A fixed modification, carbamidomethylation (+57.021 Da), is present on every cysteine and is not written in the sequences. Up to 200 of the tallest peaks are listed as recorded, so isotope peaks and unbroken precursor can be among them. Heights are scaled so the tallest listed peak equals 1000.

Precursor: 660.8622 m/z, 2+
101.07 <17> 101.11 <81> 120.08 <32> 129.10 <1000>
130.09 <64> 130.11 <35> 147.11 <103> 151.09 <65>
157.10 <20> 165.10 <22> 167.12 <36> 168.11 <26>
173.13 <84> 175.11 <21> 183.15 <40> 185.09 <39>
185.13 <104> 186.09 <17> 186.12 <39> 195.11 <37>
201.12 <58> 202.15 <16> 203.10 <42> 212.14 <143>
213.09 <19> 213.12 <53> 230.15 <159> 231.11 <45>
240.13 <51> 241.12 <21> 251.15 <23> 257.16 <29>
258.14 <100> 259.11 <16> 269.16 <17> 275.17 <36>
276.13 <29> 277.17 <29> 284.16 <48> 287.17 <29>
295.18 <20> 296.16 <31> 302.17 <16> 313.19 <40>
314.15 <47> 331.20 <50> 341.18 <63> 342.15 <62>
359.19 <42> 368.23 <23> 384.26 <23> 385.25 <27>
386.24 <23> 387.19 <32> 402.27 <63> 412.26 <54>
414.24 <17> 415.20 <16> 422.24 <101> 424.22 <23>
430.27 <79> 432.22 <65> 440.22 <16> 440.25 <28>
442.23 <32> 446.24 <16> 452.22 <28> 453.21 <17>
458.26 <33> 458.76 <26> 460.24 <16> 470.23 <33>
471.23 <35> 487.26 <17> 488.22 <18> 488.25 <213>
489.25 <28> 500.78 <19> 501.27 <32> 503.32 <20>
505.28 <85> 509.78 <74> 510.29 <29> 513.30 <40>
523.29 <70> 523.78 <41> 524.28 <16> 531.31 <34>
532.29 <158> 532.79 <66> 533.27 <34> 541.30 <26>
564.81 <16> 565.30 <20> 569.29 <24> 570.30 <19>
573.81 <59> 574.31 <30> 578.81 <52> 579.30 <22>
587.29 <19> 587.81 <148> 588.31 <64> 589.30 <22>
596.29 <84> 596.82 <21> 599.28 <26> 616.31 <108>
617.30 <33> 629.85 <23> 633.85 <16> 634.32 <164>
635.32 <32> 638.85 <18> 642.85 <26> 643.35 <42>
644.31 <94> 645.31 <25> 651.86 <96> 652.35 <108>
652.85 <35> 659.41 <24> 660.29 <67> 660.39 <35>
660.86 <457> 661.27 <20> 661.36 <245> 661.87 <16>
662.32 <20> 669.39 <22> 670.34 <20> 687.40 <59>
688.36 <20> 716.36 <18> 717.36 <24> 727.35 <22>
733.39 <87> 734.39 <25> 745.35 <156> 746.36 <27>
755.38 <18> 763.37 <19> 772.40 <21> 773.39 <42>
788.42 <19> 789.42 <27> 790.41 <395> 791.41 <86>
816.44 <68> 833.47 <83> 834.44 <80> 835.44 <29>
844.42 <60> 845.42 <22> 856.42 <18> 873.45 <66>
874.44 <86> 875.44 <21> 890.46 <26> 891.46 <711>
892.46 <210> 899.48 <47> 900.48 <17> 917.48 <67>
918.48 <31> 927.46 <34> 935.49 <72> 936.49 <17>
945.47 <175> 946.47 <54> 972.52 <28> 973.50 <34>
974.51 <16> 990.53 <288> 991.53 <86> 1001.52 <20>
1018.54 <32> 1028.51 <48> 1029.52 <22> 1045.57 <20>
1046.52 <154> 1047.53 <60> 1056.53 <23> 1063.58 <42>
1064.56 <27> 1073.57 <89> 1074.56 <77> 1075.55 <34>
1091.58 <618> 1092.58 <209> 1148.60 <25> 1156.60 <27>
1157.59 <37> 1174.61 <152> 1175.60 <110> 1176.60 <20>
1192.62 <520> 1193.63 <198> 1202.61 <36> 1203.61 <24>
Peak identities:
a1	101.11
y1-H2O	129.10
y1-NH3	130.09
y1-H2O isotope	130.11
y1	147.11
a2	202.15
b2-H2O	212.14
b2-NH3	213.12
b2	230.15
b3-NH3	284.16
y3-H2O	331.20
b7^2+	422.24
y4-H2O	460.24
b10-H2O^2+	578.81
b10-H2O^2+ isotope	579.30
b10^2+	587.81
b10^2+ isotope	588.31
y10^2+	596.82
parent-H2O^2+	651.86
parent-NH3^2+	652.35
parent-NH3^2+ isotope	652.85
parent^2+	660.86
parent^2+ isotope	661.36
parent^2+ 2nd isotope	661.87
b8	972.52
a9	1045.57
b9-NH3	1056.53
b9	1073.57
b9 isotope	1074.56
b9 2nd isotope	1075.55
y9	1091.58
y9 isotope	1092.58
b10-H2O	1156.60
b10-NH3	1157.59
b10	1174.61
b10 isotope	1175.60
b10 2nd isotope	1176.60
y10	1192.62
y10 isotope	1193.63
Best match: KTALLW(+15.99)NETTK (confidence 99%)
Formula: C59H97N15O19; Calculated mass: 1319.7085 Da; Order not fixed by the main ion series: A3-N7

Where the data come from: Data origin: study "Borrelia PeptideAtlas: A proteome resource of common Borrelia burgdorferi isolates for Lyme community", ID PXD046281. Source species: Borreliella burgdorferi. Recorded for this sample: run type: fraction series; strain: B31-5A4; extract: total proteome, high pH reversed-phase fractionation; fraction: fraction 5.